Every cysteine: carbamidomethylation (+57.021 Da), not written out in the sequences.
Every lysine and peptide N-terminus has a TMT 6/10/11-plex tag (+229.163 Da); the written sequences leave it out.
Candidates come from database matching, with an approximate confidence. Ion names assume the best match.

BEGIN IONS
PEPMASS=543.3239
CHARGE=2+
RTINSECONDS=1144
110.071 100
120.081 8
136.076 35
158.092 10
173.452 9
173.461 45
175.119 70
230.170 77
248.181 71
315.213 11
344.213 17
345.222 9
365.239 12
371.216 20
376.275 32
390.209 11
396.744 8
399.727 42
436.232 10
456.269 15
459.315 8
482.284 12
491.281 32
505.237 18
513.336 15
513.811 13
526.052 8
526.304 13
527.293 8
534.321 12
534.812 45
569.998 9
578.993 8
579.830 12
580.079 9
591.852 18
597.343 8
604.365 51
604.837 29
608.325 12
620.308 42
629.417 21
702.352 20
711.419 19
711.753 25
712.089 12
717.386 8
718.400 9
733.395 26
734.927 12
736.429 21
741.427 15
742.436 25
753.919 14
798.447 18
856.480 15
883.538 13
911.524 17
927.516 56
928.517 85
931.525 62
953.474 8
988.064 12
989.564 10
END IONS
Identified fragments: {"175.12": "y1 +R", "345.22": "y3 +GL", "482.28": "y4 +H", "742.44": "y6 +FI", "344.21": "b1 +N", "491.28": "b2 +F", "604.37": "b3 +I", "741.43": "b4 +H", "371.22": "b4(2+)", "798.45": "b5 +G", "399.73": "b5(2+)", "911.52": "b6 +L", "456.27": "b6(2+)", "158.09": "y1-17", "883.54": "a6", "534.32": "precursor-18(2+)", "534.81": "precursor-17(2+)", "110.07": "imm. H", "120.08": "imm. F", "230.17": "whole tag"}
Rank 1: NFIHGLR 99%
Molecular formula: C47[13C]4H81N14[15N]O11
Share of listed intensity explained: 40%
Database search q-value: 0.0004
Organism: Homo sapiens
Observed mass: 1084.633 Da
Order not fixed by the main ion series: none

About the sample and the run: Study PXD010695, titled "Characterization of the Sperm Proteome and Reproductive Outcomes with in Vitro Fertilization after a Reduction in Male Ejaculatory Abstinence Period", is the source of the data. Taxonomy: Homo sapiens. Sample conditions: material: sperm from semen; clinical group: normal. Cleaved with trypsin. These are HCD spectra acquired on Orbitrap Fusion.